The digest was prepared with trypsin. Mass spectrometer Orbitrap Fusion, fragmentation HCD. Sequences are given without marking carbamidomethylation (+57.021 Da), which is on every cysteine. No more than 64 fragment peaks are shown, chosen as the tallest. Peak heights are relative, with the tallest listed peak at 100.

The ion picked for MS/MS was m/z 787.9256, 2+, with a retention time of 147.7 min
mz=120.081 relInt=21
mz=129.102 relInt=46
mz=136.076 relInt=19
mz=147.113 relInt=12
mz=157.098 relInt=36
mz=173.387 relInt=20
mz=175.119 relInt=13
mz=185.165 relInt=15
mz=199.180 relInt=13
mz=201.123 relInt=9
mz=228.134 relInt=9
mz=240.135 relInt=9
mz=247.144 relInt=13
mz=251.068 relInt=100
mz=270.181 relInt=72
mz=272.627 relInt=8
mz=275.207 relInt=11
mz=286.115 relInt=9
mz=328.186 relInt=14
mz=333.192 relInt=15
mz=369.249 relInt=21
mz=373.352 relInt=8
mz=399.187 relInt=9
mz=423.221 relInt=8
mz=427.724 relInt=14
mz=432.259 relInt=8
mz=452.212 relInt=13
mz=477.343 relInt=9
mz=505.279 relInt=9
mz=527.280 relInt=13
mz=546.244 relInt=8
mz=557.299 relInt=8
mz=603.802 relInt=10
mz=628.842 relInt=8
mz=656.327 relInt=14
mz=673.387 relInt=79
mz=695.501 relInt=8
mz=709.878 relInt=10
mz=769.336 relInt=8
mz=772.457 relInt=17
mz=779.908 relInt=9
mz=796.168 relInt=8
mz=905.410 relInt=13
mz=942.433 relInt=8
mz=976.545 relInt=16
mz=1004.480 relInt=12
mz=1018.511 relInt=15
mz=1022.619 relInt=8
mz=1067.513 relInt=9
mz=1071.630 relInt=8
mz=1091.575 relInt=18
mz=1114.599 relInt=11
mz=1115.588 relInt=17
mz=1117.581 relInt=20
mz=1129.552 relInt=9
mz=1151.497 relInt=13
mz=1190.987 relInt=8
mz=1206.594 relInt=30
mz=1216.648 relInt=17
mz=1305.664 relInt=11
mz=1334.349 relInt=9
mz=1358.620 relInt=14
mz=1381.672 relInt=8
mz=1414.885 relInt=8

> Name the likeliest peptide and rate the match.
(carb)-ILVDDGFVPSDVKK
Probability: 0.90

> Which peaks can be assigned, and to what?
147.113 y1 | 275.207 y2 | 673.387 y6 | 772.457 y7 | 976.545 y9 | 1091.575 y10 | 1206.594 y11 | 603.802 y11++ | 1305.664 y12 | 709.878 y13++ | 157.098 b1 | 270.181 b2 | 369.249 b3 | 656.327 b6 | 129.102 a1 | 247.144 int. FV | 328.186 int. LVD | 399.187 int. VPSD | 527.280 int. PSDVK | 120.081 immonium F

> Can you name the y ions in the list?
y1, y2, y6, y7, y9, y10, y11, y12 and y13.